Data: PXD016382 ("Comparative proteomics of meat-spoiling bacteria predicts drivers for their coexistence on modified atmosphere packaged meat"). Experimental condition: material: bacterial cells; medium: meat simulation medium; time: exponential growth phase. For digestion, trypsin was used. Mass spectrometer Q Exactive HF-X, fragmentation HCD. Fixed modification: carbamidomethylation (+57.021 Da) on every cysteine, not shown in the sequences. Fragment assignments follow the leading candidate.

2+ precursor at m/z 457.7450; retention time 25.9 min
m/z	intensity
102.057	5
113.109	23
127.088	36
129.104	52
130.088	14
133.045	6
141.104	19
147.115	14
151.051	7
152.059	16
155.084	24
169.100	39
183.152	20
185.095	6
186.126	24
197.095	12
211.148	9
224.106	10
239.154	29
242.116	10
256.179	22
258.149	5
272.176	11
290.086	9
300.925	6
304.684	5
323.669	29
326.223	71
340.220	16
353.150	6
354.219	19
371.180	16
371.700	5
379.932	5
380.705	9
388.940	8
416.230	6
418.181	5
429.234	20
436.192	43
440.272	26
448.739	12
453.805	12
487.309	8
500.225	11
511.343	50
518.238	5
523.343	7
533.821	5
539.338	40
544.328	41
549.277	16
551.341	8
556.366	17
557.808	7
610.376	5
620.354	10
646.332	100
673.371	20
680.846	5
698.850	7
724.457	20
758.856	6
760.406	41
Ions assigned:
mz,ion
272.176,y2
487.309,y4
544.328,y5
673.371,y6
760.406,y7
380.705,y7++
429.234,y8++
155.084,b2
242.116,b3
371.700,y7-H2O++
224.106,b3-H2O
353.150,b4-H2O
127.088,a2
448.739,precursor-H2O++
102.057,E immonium
Likeliest peptide: GPSEGSKPR
Estimated confidence: 99%
Modified residues: none; Formula: C37H63N13O14; Calculated mass: 913.4617 Da; Precursor error: +15.0 ppm; Backbone bonds with an ion: 6 of 8; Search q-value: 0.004; Observed mass: 913.475 Da; Specificity: one end was not made by the enzyme; Order not fixed by the main ion series: S6-K7, P8-R9